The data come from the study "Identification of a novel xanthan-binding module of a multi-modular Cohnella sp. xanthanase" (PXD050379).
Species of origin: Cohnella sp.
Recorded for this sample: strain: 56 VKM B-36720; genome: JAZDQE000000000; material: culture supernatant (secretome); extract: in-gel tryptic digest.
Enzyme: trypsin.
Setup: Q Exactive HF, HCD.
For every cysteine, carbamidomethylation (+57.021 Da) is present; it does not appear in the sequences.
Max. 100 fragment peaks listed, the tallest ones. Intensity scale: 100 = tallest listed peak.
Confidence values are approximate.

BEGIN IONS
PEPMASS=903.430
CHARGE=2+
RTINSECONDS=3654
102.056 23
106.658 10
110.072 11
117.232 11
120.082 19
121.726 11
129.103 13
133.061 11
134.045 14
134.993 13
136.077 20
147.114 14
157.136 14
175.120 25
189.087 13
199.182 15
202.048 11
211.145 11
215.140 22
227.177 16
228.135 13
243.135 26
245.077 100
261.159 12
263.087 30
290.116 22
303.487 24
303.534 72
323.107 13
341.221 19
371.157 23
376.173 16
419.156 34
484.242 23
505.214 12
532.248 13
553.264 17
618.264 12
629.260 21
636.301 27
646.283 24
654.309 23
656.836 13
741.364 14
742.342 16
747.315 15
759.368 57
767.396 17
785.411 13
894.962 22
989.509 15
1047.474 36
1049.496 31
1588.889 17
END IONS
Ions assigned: 102.056: immonium E; 134.045: y1; 245.077: y2-H2O; 263.087: y2; 290.116: b2; 341.221: LNL internal; 371.157: PTGD internal; 376.173: y3; 419.156: b3; 484.242: PTGDL internal; 532.248: b4; 629.260: b5-NH3; 646.283: b5; 741.364: b6-H2O; 742.342: b6-NH3; 759.368: b6; 1047.474: y10
Candidates, best first:
1) AW[Dioxidation]ELNLPTGDLSTIED | strong
Modified residues: dioxidation on W2; Formula: C78H120N18O31; Monoisotopic mass: 1804.8367 Da; Cleavages seen: 8 of 15; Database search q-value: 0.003; Neutral mass: 1804.845 Da